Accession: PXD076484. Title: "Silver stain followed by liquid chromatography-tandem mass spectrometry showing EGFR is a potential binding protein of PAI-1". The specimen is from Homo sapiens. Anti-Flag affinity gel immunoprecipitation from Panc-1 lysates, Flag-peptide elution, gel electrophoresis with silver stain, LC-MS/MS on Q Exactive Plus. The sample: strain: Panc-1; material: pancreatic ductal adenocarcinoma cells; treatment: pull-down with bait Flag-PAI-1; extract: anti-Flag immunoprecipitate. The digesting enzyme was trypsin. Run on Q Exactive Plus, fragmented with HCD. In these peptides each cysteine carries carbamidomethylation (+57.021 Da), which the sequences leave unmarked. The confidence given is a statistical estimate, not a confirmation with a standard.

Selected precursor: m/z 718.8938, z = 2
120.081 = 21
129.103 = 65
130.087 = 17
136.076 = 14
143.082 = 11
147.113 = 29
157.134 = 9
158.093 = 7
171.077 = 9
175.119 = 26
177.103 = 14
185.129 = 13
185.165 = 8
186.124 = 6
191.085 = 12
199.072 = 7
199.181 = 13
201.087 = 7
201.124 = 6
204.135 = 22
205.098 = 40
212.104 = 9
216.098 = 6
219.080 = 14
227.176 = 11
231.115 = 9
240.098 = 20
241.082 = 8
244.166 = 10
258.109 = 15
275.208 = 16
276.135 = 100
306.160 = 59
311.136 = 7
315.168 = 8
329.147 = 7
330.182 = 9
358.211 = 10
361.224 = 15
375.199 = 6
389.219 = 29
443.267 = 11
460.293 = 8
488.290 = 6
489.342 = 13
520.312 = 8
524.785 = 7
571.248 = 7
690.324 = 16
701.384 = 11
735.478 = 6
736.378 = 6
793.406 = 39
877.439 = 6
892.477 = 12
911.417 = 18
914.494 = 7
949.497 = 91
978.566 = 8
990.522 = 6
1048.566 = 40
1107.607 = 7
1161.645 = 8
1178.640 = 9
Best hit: GFALVGVGSEASSKK (prob. 0.99)
Modified residues: none
Formula: C63H105N17O21
Theoretical neutral mass: 1435.7671 Da
Matched intensity: 56%
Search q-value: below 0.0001
Observed mass: 1435.773 Da
Order not shown by the fragments: G1-F2, S9-E10, A11-S13
Fragment annotation:
imm(F) 120.08
y1-H2O 129.10
y1-NH3 130.09
y1 147.11
internal-AL-CO 157.13
a2 177.10
internal-AL 185.13
internal-EA 201.09
b2 205.10
y2 275.21
b3 276.14
a4 361.22
b4 389.22
a5 460.29
b5 488.29
y5 520.31
y11++ 524.79
y7 736.38
y8 793.41
y9 892.48
y10 949.50
y11 1048.57
y12 1161.65